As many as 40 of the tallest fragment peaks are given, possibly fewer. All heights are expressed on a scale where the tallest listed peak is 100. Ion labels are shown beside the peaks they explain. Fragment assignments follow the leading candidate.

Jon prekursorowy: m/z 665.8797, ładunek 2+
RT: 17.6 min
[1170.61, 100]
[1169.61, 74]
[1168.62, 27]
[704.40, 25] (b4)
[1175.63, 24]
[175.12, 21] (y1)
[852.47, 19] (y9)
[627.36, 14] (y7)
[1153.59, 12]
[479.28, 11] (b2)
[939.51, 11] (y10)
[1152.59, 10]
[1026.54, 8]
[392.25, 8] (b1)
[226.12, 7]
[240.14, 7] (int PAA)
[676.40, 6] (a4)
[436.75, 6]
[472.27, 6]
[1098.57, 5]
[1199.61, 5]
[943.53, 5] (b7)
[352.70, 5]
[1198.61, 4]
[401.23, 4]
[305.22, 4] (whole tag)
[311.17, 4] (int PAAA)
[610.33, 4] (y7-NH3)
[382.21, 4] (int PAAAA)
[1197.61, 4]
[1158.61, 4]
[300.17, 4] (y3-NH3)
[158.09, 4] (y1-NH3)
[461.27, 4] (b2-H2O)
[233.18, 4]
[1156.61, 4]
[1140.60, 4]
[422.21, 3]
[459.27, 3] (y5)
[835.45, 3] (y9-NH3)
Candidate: [TMTpro]-SSPQPAAAAAR
P(correct): 99%
Alternatives: nothing close
Modifications: a TMTpro tag on the N-terminus
Chemical formula: C50[13C]7H96N16[15N]2O18
Calculated monoisotopic mass: 1329.7326 Da
Precursor error: +9.2 ppm
Explained intensity: 34%
Cleavages seen: 6 of 10
Source protein: RIKEN cDNA B630019K06 gene (B630019K06Rik, Q7TNS5)
Position in protein: 41-51
Taxon: Mus musculus

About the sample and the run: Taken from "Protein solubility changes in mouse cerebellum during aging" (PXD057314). Organism(s): Mus musculus. Experimental condition: run type: fraction series; material: cerebellum; fraction: 42. Proteolysis was carried out with trypsin. The measurements used Orbitrap Exploris 480 as the mass spectrometer and HCD for fragmentation.